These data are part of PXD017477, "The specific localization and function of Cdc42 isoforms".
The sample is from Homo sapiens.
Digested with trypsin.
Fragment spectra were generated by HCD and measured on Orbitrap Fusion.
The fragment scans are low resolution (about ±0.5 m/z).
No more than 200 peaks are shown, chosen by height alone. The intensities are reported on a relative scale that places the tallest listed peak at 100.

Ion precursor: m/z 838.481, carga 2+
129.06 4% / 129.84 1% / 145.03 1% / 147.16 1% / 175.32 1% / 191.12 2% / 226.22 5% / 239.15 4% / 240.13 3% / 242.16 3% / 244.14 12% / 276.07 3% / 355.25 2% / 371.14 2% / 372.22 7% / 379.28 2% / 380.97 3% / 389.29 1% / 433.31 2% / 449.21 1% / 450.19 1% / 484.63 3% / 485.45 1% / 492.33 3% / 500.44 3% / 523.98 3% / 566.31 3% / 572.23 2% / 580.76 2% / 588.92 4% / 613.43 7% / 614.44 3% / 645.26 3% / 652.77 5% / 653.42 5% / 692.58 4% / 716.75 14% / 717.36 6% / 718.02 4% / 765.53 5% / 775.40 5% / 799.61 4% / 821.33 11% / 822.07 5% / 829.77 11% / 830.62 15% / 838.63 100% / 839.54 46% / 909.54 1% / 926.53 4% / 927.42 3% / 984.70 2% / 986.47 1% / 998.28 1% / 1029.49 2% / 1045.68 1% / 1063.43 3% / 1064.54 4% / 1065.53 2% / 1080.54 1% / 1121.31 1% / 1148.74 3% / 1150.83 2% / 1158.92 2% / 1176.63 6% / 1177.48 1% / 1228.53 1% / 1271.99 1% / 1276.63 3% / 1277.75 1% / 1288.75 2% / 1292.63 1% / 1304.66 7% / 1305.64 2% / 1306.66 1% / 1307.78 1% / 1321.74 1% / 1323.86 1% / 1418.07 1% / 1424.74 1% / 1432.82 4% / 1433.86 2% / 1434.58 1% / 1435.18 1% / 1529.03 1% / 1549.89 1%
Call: QFLFRPHHIQKPK, near certain
Modified residues: none; Monoisotopic mass: 1674.9471 Da; Bonds covered: 9 of 12; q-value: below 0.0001; From protein: Ubiquitin-like modifier-activating enzyme 6 (UBA6, A0AVT1); Protein's organism: Homo sapiens; Neutral mass: 1674.947 Da; Residues the ladder does not order: Q1-F2, F4-R5, P6-H7
Peak assignments:
m/z 129.06: y1-H2O
m/z 147.16: y1
m/z 226.22: y2-H2O
m/z 244.14: y2
m/z 276.07: b2
m/z 355.25: y3-NH3
m/z 371.14: b3-H2O
m/z 372.22: y3
m/z 389.29: b3
m/z 500.44: y4
m/z 588.92: b9²⁺
m/z 613.43: y5
m/z 614.44: y5 M+1
m/z 652.77: b10²⁺
m/z 717.36: b11²⁺
m/z 765.53: b12²⁺
m/z 829.77: parent-H2O²⁺
m/z 909.54: b7-NH3
m/z 926.53: b7
m/z 984.70: y8
m/z 1063.43: b8
m/z 1176.63: b9
m/z 1177.48: b9 M+1
m/z 1304.66: b10
m/z 1305.64: b10 M+1
m/z 1432.82: b11
m/z 1433.86: b11 M+1